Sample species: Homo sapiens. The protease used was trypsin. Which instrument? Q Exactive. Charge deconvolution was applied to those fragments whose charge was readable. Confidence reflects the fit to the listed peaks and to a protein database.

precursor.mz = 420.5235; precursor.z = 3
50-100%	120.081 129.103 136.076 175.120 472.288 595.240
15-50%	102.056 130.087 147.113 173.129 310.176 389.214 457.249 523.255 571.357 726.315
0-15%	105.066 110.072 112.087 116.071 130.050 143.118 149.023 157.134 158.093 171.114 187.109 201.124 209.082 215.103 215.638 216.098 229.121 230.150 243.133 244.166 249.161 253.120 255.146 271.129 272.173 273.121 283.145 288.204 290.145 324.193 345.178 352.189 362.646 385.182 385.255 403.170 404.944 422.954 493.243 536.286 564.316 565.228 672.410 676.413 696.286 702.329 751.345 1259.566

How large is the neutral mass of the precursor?
1258.549 Da, calculated as (m/z − 1.00728) × 3.

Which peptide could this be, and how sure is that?
SQEYTDFVDR
Confidence: 98%

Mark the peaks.
120.081 [Imm-F], 175.120 [y1], 136.076 [Imm-Y], 389.214 [y3], 102.056 [Imm-E], 290.145 [y2], 536.286 [y4], 158.093 [y1-17], 216.098 [b2], 273.121 [y2-17], 112.087 [Imm-R-17]

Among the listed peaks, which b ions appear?
b2.

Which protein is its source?
BMP/retinoic acid-inducible neural-specific protein 3 (BRINP3, Q76B58), residues 57 to 66.

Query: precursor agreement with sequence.
+1.6 ppm, based on a calculated m/z of 420.5228.